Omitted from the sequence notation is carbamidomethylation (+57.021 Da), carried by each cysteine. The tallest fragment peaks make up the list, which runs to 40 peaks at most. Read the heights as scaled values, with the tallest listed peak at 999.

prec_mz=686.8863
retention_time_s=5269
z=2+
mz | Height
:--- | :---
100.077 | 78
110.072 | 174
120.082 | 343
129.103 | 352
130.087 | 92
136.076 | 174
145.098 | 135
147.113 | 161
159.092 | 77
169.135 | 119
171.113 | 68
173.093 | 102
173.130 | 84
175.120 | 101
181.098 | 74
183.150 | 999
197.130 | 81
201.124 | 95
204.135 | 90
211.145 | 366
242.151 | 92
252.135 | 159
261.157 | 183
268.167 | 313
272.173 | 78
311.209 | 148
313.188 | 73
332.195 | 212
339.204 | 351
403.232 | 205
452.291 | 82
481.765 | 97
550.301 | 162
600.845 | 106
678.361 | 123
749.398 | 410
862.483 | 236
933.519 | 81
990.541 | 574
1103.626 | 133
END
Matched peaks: 147.11 (y1+), 204.14 (y2+), 261.16 (y3+), 332.20 (y4+), 403.23 (y5+), 550.30 (y6+), 678.36 (y7+), 749.40 (y8+), 862.48 (y9+), 933.52 (y10+), 990.54 (y11+), 1103.63 (y12+), 600.85 (y13++), 173.09 (b2+), 129.10 (y1-H2O+), 130.09 (y1-NH3+), 252.14 (b3-H2O+), 145.10 (a2+), 242.15 (a3+), 171.11 (int(LG)), 183.15 (int(PL-CO)), 211.15 (int(PL)), 268.17 (int(PLG)), 313.19 (int(IAQ)), 339.20 (int(PLGA)), 452.29 (int(PLGAI)), 120.08 (immonium F)
Match: ATPLGAIAQFAAGGK (0.99)
Formula: C62H101N17O18 | Monoisotopic mass: 1371.7510 Da | Precursor mass error: +5.1 ppm | Backbone bonds with an ion: 13 of 14 | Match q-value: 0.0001 | Residues whose order the peaks leave open: A1-T2

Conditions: Species in the dataset: Candidatus Kuenenia stuttgartensis and Candidatus Brocadia sapporoensis. Experimental condition: material: enrichment culture biomass. Digestion of the proteins employed trypsin. Instrument = Q Exactive; fragmentation = HCD.